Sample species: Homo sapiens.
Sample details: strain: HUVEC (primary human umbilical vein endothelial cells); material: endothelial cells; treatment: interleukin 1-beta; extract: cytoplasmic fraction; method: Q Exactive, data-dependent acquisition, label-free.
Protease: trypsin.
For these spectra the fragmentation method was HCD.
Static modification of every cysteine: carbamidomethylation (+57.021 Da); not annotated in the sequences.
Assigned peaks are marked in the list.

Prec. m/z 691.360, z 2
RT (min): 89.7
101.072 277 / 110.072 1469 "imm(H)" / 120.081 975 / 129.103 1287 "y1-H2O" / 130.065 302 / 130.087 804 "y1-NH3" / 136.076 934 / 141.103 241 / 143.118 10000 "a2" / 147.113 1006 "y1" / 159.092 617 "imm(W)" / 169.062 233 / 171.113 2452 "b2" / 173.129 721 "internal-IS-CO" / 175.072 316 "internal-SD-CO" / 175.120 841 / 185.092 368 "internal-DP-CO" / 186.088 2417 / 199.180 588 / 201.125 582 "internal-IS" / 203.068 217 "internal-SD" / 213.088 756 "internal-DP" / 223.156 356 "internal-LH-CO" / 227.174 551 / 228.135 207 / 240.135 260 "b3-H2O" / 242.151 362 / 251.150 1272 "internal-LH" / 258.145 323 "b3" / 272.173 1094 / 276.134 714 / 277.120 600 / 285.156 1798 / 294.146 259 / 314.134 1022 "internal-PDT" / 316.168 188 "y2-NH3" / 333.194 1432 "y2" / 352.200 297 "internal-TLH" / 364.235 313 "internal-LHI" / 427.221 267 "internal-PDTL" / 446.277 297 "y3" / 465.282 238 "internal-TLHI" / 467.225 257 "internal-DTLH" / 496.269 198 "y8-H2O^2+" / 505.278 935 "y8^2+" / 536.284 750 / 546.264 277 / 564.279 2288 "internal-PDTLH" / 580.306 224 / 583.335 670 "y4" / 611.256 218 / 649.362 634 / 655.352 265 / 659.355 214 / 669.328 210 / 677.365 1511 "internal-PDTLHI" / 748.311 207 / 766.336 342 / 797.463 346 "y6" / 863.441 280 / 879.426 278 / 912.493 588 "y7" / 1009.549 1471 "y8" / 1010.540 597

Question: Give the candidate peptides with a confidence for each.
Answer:
* GISDPDTLHIWK (prob. 0.99)

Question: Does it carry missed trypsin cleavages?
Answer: It has none.